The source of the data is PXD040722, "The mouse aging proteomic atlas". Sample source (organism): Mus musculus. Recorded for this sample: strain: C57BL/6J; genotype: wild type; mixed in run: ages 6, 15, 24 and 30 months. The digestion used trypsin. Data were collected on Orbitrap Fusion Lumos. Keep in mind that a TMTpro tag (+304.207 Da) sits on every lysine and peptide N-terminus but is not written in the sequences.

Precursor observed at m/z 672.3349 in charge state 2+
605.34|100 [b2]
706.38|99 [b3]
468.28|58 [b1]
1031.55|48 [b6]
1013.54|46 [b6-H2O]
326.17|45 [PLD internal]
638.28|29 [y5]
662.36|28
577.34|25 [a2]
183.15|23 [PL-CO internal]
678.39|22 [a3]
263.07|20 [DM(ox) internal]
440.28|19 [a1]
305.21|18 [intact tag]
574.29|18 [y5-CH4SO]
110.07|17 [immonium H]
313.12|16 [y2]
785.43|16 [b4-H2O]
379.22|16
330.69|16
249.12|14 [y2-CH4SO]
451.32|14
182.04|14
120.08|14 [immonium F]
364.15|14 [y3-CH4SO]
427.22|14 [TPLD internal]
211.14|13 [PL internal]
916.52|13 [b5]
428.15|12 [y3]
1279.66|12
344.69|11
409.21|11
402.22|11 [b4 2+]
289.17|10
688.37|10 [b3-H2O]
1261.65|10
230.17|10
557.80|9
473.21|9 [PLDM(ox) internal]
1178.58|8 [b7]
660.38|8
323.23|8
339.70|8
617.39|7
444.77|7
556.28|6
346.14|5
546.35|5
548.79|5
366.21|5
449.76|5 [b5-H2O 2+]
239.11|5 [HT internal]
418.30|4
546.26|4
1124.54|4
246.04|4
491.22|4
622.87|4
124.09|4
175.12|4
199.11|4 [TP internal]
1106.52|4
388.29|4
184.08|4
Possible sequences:
1. YHTPLDM(ox)F - 0.99
Monoisotopic mass: 1342.6552 Da; Explained intensity: 74%; Bonds covered: 7 of 7; Source protein: Nebulin (Neb, A0A571BF58); Cleavage: one end was not made by the enzyme; Residues whose order the peaks leave open: none